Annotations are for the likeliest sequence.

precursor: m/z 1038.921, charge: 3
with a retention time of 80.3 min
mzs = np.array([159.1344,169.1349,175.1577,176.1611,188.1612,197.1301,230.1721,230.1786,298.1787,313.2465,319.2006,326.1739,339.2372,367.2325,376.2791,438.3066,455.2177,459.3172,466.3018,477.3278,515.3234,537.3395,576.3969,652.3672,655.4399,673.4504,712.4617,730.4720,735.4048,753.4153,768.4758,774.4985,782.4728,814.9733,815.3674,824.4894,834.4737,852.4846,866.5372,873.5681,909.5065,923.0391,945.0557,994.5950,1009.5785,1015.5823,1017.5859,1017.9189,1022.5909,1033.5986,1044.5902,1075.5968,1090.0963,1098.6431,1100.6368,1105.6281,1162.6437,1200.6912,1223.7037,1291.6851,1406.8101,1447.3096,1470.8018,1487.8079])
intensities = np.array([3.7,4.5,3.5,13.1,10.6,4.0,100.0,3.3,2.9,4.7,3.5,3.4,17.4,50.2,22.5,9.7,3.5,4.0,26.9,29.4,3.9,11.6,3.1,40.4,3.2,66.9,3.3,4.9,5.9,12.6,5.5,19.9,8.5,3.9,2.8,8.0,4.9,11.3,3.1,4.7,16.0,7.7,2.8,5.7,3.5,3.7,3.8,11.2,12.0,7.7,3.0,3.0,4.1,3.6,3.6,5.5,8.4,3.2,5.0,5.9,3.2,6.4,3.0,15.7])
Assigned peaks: 376.28 y1 +K(tmt) | 477.33 y2 +T | 576.40 y3 +V | 673.45 y4 +P | 774.50 y5 +T | 873.57 y6 +V | 1033.60 y7 +C(cam) | 1162.64 y8 +E | 1291.69 y9 +E | 1487.81 y11 +PV | 923.04 y12++ +K(tmt) | 367.23 b1 +(tmt)-H | 466.30 b2 +V | 537.34 b3 +A | 652.37 b4 +D | 753.42 b5 +T | 852.48 b6 +V | 909.51 b7 +G | 1022.59 b8 +L | 459.32 y2-H2O | 655.44 y4-H2O | 1015.58 y7-H2O | 735.40 b5-H2O | 834.47 b6-H2O | 1105.63 b9-CH4SO | 339.24 a1 | 438.31 a2 | 824.49 a6 | 994.60 a8 | 1017.59 precursor-CH4SO+++ | 169.13 int(PV-CO) | 197.13 int(PV) | 298.18 int(VTP) | 326.17 int(PVE) | 455.22 int(PVEE) | 230.17 cleaved tag | 1017.92 precursor-CH4SO+++ M+1
Interpretation: (tmt)-HVADTVGLM(ox)TK(tmt)PVEEC(cam)VTPVTK(tmt)
Conf.: very high, 99%
Modifications: a TMT 6/10/11-plex tag on the N-terminus, oxidation on M9, a TMT 6/10/11-plex tag on K11, carbamidomethylation on C16 and a TMT 6/10/11-plex tag on K22
Source protein: 3-chloro-4-hydroxyphenylacetate reductive dehalogenase (cprA, P81594)
Residues: 188-209
Taxon: Desulfitobacterium hafniense
Neutral mass: 3113.741 Da

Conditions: Sample species: Desulfitobacterium hafniense DCB-2. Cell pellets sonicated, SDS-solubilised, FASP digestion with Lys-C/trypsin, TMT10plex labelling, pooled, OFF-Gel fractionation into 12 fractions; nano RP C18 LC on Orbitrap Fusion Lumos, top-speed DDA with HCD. Experimental condition: strain: DCB-2; material: cells; extract: OFF-Gel peptide fraction; fraction: 05. The peptides result from digestion with trypsin. Instrument: Orbitrap Fusion Lumos; fragmentation: HCD.